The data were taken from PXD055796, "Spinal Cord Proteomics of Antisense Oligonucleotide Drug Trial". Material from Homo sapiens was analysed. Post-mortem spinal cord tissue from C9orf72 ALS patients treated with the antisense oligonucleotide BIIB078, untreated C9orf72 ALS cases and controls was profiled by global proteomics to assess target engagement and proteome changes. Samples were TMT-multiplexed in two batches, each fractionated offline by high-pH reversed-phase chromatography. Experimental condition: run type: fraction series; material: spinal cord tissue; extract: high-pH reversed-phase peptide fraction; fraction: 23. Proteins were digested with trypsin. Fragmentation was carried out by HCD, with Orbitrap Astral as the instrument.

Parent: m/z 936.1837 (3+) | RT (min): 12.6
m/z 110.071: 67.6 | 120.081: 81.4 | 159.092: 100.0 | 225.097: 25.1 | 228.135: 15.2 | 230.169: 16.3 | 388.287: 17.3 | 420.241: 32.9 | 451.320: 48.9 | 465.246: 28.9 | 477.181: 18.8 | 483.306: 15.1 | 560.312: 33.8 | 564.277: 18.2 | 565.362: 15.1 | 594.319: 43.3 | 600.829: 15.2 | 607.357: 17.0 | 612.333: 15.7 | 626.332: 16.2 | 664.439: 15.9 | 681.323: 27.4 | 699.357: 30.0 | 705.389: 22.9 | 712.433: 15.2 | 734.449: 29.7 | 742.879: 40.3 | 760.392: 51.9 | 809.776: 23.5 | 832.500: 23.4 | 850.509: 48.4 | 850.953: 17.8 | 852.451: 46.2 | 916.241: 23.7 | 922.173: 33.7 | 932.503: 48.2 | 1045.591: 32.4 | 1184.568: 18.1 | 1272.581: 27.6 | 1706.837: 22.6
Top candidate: (tmtpro)-AVDDLNLHSYSNLPIWVNK(tmtpro)
Assignment confidence: 0.90
Formula: C116[13C]14H202N28[15N]4O36
Bonds covered: 7 of 18
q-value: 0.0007
From protein: Cytoplasmic dynein 1 heavy chain 1 (DYNC1H1, Q14204)
Protein positions: 884-902
Protein's organism: Homo sapiens
Measured neutral mass: 2805.529 Da
Labelled peaks: 110.071 immonium H; 159.092 immonium W; 451.320 y1; 565.362 y2; 626.332 b9-H2O++; 664.439 y3; 760.392 b11++; 832.500 y4-H2O; 850.509 y4; 932.503 b6; 1045.591 b7